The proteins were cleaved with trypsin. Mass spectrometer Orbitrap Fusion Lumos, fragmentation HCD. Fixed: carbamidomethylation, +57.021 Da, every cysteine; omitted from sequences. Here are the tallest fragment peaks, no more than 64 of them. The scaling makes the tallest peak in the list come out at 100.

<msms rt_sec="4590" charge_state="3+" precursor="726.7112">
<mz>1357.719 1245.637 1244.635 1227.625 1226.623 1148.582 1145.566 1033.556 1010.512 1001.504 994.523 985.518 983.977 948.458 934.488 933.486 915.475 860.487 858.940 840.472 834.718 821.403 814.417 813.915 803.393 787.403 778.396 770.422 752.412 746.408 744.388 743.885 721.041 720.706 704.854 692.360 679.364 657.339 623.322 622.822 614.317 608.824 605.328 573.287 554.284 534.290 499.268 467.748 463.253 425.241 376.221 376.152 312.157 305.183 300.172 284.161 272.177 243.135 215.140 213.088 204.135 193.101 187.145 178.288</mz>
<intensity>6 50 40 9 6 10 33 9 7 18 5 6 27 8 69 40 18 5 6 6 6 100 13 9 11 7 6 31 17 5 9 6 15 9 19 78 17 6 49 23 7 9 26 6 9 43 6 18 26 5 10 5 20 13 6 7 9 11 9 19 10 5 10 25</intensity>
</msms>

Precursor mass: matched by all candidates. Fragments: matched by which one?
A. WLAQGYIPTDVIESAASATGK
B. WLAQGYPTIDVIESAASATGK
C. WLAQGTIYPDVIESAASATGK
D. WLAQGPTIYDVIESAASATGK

WLAQGTIYPDVIESAASATGK, candidate C.

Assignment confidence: high
Interpreted peaks: y(9) (821.403), y(8) (692.360), y(10) (934.488), y(13) (1245.637), y(13)²⁺ (623.322), y(6) (534.290), b(8) (933.486), b(11) (1244.635), b(10) (1145.566), b(7) (770.422), y(5) (463.253), y(7) (605.328), int. PDV (312.157), y(14)²⁺ (704.854), int. PD (213.088), b(8)-H2O (915.475), y(10)²⁺ (467.748), b(7)-H2O (752.412), precursor-NH3³⁺ (721.041), y(3) (305.183), y(9)-H2O (803.393), int. IE (243.135), y(4) (376.221), int. TI-CO (187.145), y(2) (204.135), y(12) (1148.582), int. TI (215.140), precursor-H2O³⁺ (720.706), int. PDVIE (554.284), y(11) (1033.556), b(11)-H2O 13C (1227.625), a(2) (272.177), y(13)-H2O²⁺ (614.317), b(12) (1357.719), b(11)-H2O (1226.623), b(2) (300.172), b(6) (657.339), b(4) (499.268), int. YPD (376.152), int. PDVI (425.241)